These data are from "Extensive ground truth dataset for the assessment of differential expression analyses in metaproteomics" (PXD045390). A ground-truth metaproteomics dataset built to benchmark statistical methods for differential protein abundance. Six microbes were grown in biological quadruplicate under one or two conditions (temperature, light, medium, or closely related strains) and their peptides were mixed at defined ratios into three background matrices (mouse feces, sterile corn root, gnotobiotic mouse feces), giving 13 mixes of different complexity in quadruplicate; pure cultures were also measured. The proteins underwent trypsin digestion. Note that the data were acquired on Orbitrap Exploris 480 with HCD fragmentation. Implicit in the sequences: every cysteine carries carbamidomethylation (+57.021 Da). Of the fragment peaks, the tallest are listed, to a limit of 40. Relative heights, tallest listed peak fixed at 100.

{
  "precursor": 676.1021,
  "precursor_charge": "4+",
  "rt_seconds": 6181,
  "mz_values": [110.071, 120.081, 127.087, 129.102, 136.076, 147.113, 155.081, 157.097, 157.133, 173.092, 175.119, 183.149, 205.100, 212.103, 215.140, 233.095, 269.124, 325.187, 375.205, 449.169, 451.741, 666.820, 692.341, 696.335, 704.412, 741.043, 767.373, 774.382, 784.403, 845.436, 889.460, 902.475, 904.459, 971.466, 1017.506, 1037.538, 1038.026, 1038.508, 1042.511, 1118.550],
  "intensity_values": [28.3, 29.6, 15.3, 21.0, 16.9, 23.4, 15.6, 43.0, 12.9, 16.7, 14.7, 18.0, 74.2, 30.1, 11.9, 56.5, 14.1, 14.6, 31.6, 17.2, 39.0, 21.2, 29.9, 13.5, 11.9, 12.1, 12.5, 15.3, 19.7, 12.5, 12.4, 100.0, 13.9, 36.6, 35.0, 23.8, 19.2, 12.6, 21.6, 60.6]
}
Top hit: VGPNLFGVVDRPIASHAGFAYSAPMK, probability 0.90
Modified residues: none; Formula: C124H189N33O33S; Backbone bonds with an ion: 10 of 25; Neutral mass: 2700.379 Da; Order taken from the database: V1-G2, P3-L5, G7-R11, P12-H16, G18-F19, Y21-A23, P24-M25
Peak labels: 157.097 = b(2)+ | 971.466 = y(9)+ | 375.205 = y(3)+ | 120.081 = imm. F | 110.071 = imm. H | 1037.538 = y(20)++ | 147.113 = y(1)+ | 1042.511 = y(10)+ | 129.102 = a(2)+ | 136.076 = imm. Y | 774.382 = y(15)++ | 325.187 = internal PNL | 269.124 = internal GPN | 696.335 = y(6)+ | 767.373 = y(7)+ | 741.043 = y(21)+++
Likely co-fragmented peptide: TMTDPLGDMLTR, charge 2, m/z 675.82; its peaks: 175.119 = y(1)+ | 233.095 = b(2)+ | 449.169 = b(4)+ | 692.341 = y(6)+ | 902.475 = y(8)+ | 1017.506 = y(9)+ | 1118.550 = y(10)+